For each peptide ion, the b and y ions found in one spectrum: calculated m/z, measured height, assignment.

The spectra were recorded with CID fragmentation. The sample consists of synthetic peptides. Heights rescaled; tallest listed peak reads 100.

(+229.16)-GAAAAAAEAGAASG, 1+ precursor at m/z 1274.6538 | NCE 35
* 358.2288  2 [b2]
* 429.2659  11 [b3]
* 500.3030  22 [b4]
* 571.3401  30 [b5]
* 642.3773  39 [b6]
* 713.4144  41 [b7]
* 842.4570  81 [b8]
* 913.4941  72 [b9]
* 917.4323  2 [y12]
* 970.5155  58 [b10]
* 1041.5526  95 [b11]
* 1112.5897  100 [b12]
* 1199.6218  52 [b13]

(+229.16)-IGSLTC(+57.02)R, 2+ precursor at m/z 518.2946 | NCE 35
* 175.1190  31 [y1]
* 275.1443  2 [y4²⁺]
* 318.6603  4 [y5²⁺]
* 335.1496  7 [y2]
* 343.2543  36 [b1]
* 400.2757  11 [b2]
* 436.1973  9 [y3]
* 487.3078  33 [b3]
* 549.2814  7 [y4]
* 600.3918  51 [b4]
* 636.3134  11 [y5]
* 693.3348  100 [y6]
* 701.4395  62 [b5]
* 861.4702  36 [b6]

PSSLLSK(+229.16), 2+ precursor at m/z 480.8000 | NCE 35
* 185.0921  3 [b2]
* 272.1241  5 [b3]
* 345.2416  24 [y4²⁺]
* 376.2757  29 [y1]
* 385.2082  17 [b4]
* 388.7576  5 [y5²⁺]
* 432.2736  3 [y6²⁺]
* 463.3078  100 [y2]
* 498.2922  21 [b5]
* 576.3918  43 [y3]
* 585.3243  7 [b6]
* 689.4759  6 [y4]
* 776.5079  10 [y5]
* 863.5400  3 [y6]

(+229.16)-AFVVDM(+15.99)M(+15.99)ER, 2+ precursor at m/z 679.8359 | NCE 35
* 301.2073  8 [b1]
* 448.2757  8 [b2]
* 451.1969  1 [y3]
* 547.3442  15 [b3]
* 598.2324  44 [y4]
* 646.4125  11 [b4]
* 713.2593  4 [y5]
* 761.4395  100 [b5]
* 812.3277  5 [y6]
* 908.4749  3 [b6]
* 911.3961  5 [y7]
* 1055.5103  1 [b7]
* 1058.4645  6 [y8]
* 1184.5529  5 [b8]

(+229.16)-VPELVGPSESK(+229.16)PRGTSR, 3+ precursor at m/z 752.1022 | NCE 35
* 329.2386  29 [b1]
* 420.2201  2 [y4]
* 515.8196  2 [y7²⁺]
* 555.3340  8 [b3]
* 559.3356  19 [y8²⁺]
* 623.8569  2 [y9²⁺]
* 667.3729  1 [y10²⁺]
* 668.4180  5 [b4]
* 673.3740  3 [y6]
* 715.8993  18 [y11²⁺]
* 744.4100  4 [y12²⁺]
* 767.4865  4 [b5]
* 791.4662  7 [b11²⁺]
* 793.9442  5 [y13²⁺]
* 824.5079  3 [b6]
* 850.4863  23 [y14²⁺]
* 915.0076  2 [y15²⁺]
* 918.0432  4 [b13²⁺]
* 946.5539  3 [b14²⁺]
* 963.5339  100 [y16²⁺]
* 997.0778  1 [b15²⁺]
* 1040.5938  9 [b16²⁺]
* 1117.6639  1 [y8]
* 1137.6353  6 [b9]

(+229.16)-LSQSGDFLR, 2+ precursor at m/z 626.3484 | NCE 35
* 288.2030  1 [y2]
* 343.2543  10 [b1]
* 430.2863  5 [b2]
* 435.2714  75 [y3]
* 558.3448  7 [b3]
* 607.3198  3 [y5]
* 645.3769  4 [b4]
* 694.3519  5 [y6]
* 702.3984  3 [b5]
* 817.4253  100 [b6]
* 822.4105  4 [y7]
* 909.4424  29 [y8]
* 964.4937  21 [b7]
* 1077.5778  15 [b8]

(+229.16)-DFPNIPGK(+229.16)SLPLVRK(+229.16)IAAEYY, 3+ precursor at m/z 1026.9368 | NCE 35
* 345.1971  26 [b1]
* 492.2656  21 [b2]
* 664.3923  5 [b8²⁺]
* 703.3613  23 [b4]
* 707.9084  8 [b9²⁺]
* 764.4504  15 [b10²⁺]
* 776.4584  8 [y11²⁺]
* 812.9768  18 [b11²⁺]
* 816.4453  31 [b5]
* 833.0005  3 [y12²⁺]
* 869.5188  31 [b12²⁺]
* 876.5165  3 [y13²⁺]
* 919.0530  8 [b13²⁺]
* 970.5195  3 [b7]
* 997.1036  8 [b14²⁺]
* 1055.1455  8 [y14²⁺]
* 1083.6561  5 [y15²⁺]
* 1086.6033  8 [y7]
* 1132.1826  100 [y16²⁺]
* 1188.7246  18 [y17²⁺]
* 1232.2745  3 [b16²⁺]
* 1242.7043  5 [y8]
* 1245.7461  10 [y18²⁺]
* 1267.7931  3 [b17²⁺]
* 1294.2725  80 [y19²⁺]
* 1367.8066  64 [y20²⁺]
* 1454.8568  8 [y10]
* 1551.9097  13 [y11]

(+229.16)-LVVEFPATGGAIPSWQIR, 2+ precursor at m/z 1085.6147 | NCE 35
* 343.2543  15 [b1]
* 442.3227  27 [b2]
* 541.3911  23 [b3]
* 542.7985  4 [y10²⁺]
* 602.3409  1 [y4]
* 628.8409  1 [y12²⁺]
* 670.4337  67 [b4]
* 689.3729  1 [y5]
* 786.4257  42 [y6]
* 817.5021  48 [b5]
* 899.5098  6 [y7]
* 914.5549  3 [b6]
* 970.5469  3 [y8]
* 985.5920  6 [b7]
* 1027.5684  5 [y9]
* 1086.6396  4 [b8]
* 1143.6611  3 [b9]
* 1185.6375  11 [y11]
* 1200.6826  4 [b10]
* 1256.6746  7 [y12]
* 1271.7197  15 [b11]
* 1353.7274  100 [y13]
* 1384.8037  28 [b12]
* 1500.7958  37 [y14]
* 1629.8384  20 [y15]
* 1728.9067  20 [y16]
* 1827.9752  11 [y17]
* 1996.1105  2 [b17]

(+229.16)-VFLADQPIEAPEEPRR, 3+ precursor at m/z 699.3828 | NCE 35
* 214.6400  6 [y3²⁺]
* 279.1613  4 [y4²⁺]
* 329.2386  6 [b1]
* 331.2201  1 [y2]
* 343.6826  2 [y5²⁺]
* 392.2090  7 [y6²⁺]
* 428.2728  39 [y3]
* 476.3070  6 [b2]
* 492.2489  4 [y8²⁺]
* 548.7909  2 [y9²⁺]
* 557.3154  6 [y4]
* 589.3911  11 [b3]
* 597.3173  11 [y10²⁺]
* 660.4282  13 [b4]
* 661.3466  31 [y11²⁺]
* 686.3580  2 [y5]
* 718.8600  2 [y12²⁺]
* 754.3786  2 [y13²⁺]
* 775.4551  100 [b5]
* 783.4108  12 [y6]
* 810.9207  4 [y14²⁺]
* 854.4479  10 [y7]
* 884.4548  13 [y15²⁺]
* 903.5137  35 [b6]
* 961.5147  12 [b15²⁺]
* 983.4905  6 [y8]
* 1096.5746  1 [y9]
* 1113.6505  2 [b8]
* 1193.6273  1 [y10]
* 1242.6931  12 [b9]
* 1313.7302  5 [b10]
* 1539.8257  2 [b12]
* 1668.8682  2 [b13]